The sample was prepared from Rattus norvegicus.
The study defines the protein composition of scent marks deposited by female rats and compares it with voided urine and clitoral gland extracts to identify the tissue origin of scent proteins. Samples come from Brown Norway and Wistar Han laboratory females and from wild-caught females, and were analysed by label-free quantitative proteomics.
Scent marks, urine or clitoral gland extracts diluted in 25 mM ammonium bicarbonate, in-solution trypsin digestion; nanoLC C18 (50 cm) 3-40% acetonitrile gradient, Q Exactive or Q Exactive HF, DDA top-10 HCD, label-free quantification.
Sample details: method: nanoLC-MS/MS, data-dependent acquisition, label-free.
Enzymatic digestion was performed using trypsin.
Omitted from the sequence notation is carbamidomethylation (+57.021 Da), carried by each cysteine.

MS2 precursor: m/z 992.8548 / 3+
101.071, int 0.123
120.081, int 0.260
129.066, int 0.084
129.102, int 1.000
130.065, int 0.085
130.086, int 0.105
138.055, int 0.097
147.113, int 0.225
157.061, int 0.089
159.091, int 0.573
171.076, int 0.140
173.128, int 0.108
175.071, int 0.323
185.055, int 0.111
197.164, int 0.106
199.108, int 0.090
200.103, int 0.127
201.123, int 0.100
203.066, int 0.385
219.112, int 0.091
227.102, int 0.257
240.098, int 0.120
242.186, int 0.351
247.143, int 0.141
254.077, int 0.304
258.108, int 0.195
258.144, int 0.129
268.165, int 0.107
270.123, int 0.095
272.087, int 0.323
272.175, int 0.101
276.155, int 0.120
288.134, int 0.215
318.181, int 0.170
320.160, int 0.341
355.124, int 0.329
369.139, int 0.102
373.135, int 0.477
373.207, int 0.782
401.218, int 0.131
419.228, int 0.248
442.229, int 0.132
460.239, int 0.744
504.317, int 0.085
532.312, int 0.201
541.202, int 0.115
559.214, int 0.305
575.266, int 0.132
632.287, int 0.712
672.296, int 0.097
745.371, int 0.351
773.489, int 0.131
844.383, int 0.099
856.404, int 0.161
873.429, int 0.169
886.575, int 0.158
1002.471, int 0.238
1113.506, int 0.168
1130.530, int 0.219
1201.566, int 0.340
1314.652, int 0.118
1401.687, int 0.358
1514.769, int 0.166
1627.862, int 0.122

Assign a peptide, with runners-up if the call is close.
1. DSSTWLTAFVLKILSLAQEQIGDSPEK - 0.99

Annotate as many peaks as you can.
y(1) = 147.113; y(2) = 276.155; y(3) = 373.207; y(4) = 460.239; y(5) = 575.266; y(5)++ = 288.134; y(6) = 632.287; y(7) = 745.371; y(8) = 873.429; y(9) = 1002.471; y(10) = 1130.530; y(11) = 1201.566; y(12) = 1314.652; y(13) = 1401.687; y(14) = 1514.769; y(15) = 1627.862; b(2) = 203.066; y(1)-H2O = 129.102; y(1)-NH3 = 130.086; y(2)-H2O = 258.144; y(4)-H2O = 442.229; y(8)-NH3 = 856.404; y(10)-NH3 = 1113.506; b(2)-H2O = 185.055; b(3)-H2O = 272.087; b(4)-H2O = 373.135; b(5)-H2O = 559.214; b(6)-H2O = 672.296; b(8)-H2O = 844.383; a(2) = 175.071; LS-CO internal = 173.128; PE-CO internal = 199.108; AQ internal = 200.103; LS internal = 201.123; AF internal = 219.112; PE internal = 227.102; QE-H2O internal = 240.098; LK internal = 242.186; FV internal = 247.143; QE internal = 258.108; AFV internal = 318.181; TAF internal = 320.160; TWL internal = 401.218; TAFV internal = 419.228; imm(Q) = 101.071; imm(F) = 120.081; imm(W) = 159.091

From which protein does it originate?
Complement C4 (C4, P08649), residues 1068 to 1094; the same sequence is also encoded elsewhere (other genes: 2).

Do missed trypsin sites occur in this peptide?
1, on the C-terminal side of K12.